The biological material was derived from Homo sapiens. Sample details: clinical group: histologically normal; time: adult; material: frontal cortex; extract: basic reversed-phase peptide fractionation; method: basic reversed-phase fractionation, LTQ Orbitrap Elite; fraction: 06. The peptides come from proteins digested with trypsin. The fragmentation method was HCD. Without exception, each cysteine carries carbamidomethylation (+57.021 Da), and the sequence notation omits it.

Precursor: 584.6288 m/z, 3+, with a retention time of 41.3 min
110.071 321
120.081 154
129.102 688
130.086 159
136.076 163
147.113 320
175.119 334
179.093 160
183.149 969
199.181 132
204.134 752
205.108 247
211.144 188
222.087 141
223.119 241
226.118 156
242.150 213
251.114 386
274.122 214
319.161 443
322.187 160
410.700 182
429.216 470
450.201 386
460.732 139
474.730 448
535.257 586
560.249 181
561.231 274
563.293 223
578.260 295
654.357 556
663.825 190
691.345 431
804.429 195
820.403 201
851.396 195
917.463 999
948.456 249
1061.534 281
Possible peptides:
1. PLSQHQEQIIQMN(+0.98)GK - confident
PTMs: deamidation on N13
Mass error: -1.5 ppm
Source protein: Protein piccolo (PCLO, Q9Y6V0)
Location: 4472-4486
Precursor neutral mass: 1750.865 Da
Explained peaks:
mz,ion
147.113,y1
204.134,y2
319.161,y3
450.201,y4
578.260,y5
804.429,y7
663.825,y11++
211.144,b2
563.293,b5
691.345,b6
410.700,b7++
948.456,b8
474.730,b8++
1061.534,b9
129.102,y1-H2O
130.086,y1-NH3
561.231,y5-NH3
183.149,a2
242.150,int(QI)
110.071,H immonium